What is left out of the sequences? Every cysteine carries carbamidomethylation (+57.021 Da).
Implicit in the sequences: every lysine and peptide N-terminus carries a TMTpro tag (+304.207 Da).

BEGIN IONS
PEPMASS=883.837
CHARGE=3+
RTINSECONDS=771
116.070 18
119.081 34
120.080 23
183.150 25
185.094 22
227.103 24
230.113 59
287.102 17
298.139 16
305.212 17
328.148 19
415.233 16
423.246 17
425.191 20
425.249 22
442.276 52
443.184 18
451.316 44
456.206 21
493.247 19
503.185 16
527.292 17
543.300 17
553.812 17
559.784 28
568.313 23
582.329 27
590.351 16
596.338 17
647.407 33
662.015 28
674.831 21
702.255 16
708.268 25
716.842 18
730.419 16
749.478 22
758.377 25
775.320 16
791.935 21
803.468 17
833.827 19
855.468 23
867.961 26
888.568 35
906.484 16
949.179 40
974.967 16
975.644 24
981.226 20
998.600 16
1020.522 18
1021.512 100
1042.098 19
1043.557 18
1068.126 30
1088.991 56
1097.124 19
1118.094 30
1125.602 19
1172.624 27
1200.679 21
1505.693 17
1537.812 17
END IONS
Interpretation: AASLGSDDPETQVVLINAIK
Probability correct: 75%
Measured neutral mass: 2648.489 Da
Fragment matches: b(8)+ at 1021.512, y(1)+ at 451.316, b(4)+ at 647.407, y(6)+ at 975.644, y(4)+ at 749.478, whole tag at 305.212, b(7)+ at 906.484

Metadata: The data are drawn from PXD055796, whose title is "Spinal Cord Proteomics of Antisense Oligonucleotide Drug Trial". The origin of the sample is Homo sapiens. Sample conditions: run type: fraction series; material: spinal cord tissue; extract: high-pH reversed-phase peptide fraction; fraction: 87. Digestion was done with trypsin. MS/MS on Orbitrap Astral, fragmentation by HCD.